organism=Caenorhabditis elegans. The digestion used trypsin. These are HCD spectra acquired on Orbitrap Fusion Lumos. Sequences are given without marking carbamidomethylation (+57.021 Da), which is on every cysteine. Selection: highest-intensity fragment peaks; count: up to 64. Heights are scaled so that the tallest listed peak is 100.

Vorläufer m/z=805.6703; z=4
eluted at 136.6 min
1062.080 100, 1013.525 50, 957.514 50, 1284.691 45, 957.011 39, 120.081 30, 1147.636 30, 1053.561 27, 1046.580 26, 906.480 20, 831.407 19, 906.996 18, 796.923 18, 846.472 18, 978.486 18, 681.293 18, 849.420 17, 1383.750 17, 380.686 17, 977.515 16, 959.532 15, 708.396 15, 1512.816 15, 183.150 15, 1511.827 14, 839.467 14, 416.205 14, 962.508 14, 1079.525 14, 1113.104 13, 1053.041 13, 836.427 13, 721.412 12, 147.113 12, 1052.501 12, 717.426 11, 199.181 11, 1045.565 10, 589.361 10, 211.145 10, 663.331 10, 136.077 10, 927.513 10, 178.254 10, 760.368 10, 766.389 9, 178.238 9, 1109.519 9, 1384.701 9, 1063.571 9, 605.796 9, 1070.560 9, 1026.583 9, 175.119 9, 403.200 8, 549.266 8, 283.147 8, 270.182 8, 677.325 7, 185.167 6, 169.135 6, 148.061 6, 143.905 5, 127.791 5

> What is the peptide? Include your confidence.
QGQTYVTAFTPLTSNVQVHTSLEQLSTIR
Probability: 99%

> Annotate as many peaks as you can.
120.081 = imm F, 136.077 = imm Y, 175.119 = y(1), 183.150 = int(PL-CO), 211.145 = int(PL), 589.361 = y(5), 677.325 = b(6), 708.396 = y(19)(3+), 717.426 = y(6), 760.368 = b(7)-H2O, 831.407 = b(8)-H2O, 846.472 = y(7), 849.420 = b(8), 906.480 = y(16)(2+), 957.011 = y(17)(2+), 957.514 = y(17)(2+) M+1, 978.486 = b(9)-H2O, 1046.580 = y(9), 1053.561 = y(19)-NH3(2+), 1062.080 = y(19)(2+), 1079.525 = b(10)-H2O, 1147.636 = y(10), 1284.691 = y(11), 1383.750 = y(12), 1511.827 = y(13)

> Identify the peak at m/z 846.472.
The annotation at m/z 846.472 is y(7), which stands for the last 7 residues (EQLSTIR), charge 1+.